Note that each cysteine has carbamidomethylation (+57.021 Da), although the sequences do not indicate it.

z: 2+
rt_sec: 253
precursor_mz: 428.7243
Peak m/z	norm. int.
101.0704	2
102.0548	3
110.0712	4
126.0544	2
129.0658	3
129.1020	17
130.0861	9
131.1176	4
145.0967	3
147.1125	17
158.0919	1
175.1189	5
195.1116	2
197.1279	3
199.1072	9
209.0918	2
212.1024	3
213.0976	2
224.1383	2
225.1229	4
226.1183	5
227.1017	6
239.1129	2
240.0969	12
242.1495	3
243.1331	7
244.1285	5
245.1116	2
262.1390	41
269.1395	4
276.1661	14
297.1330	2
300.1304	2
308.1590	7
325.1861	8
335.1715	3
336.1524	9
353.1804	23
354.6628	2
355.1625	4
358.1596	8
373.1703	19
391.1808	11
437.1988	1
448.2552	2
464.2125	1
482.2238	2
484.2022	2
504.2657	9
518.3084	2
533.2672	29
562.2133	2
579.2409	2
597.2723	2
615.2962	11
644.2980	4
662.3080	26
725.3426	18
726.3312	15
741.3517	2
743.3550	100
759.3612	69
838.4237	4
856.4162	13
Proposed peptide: [-17.0265]-QLQLEDK
Confidence: 98%
Other candidates: nothing close
PTMs: cyclisation to pyroglutamate on the N-terminus
Chemical formula: C37H61N9O14
Calculated mass: 855.4338 Da
Share of listed intensity explained: 34%
Bonds covered: 5 of 6
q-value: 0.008
Measured neutral mass: 855.434 Da
Order not fixed by the main ion series: Q1-L2
Ion assignments: {"101.0704": "Imm-Q", "102.0548": "Imm-E", "129.1020": "y1-18", "130.0861": "y1-17", "147.1125": "y1", "197.1279": "a2", "225.1229": "b2", "244.1285": "y2-18", "245.1116": "y2-17", "262.1390": "y2", "325.1861": "a3", "335.1715": "b3-18", "336.1524": "b3-17", "353.1804": "b3", "358.1596": "internal LED", "373.1703": "y3-18", "391.1808": "y3", "448.2552": "b4-18", "504.2657": "y4", "615.2962": "y5-17"}

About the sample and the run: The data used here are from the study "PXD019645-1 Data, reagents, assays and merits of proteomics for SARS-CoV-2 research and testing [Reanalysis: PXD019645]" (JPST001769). For digestion, trypsin was used. The data come from Orbitrap Fusion Lumos.